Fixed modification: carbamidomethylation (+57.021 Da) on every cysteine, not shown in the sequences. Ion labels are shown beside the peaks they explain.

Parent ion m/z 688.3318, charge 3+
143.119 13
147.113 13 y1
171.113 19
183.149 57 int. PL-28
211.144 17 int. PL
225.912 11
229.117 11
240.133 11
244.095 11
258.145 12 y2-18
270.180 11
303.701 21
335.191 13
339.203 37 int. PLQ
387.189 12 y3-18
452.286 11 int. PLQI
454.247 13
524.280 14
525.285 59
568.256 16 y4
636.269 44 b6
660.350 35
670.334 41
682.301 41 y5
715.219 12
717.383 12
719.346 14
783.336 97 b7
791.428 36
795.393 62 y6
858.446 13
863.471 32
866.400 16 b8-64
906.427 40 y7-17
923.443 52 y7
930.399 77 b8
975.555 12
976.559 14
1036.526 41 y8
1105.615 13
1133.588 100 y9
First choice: KM[Oxidation]STGDFFPLQINYEEK
Assignment confidence: firm
Next best: n/a
Modified residues: oxidation on M2
Formula: C93H139N21O30S
Calculated mass: 2061.9717 Da
Precursor error: +0.9 ppm
Matched intensity: 63%
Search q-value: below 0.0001
Taxon: Streptococcus mutans
Neutral mass: 2061.974 Da
Residues whose order the peaks leave open: K1-D6, Y14-E16

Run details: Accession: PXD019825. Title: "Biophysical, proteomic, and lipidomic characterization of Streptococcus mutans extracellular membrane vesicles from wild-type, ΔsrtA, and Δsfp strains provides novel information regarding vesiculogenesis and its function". Sample organism: Streptococcus mutans serotype C. Sample details: material: cytoplasmic membrane; medium: Terleckyj defined medium; genotype: sfp deletion. Enzyme used for proteolysis: trypsin. The mass spectrometer used for acquisition was Q Exactive HF.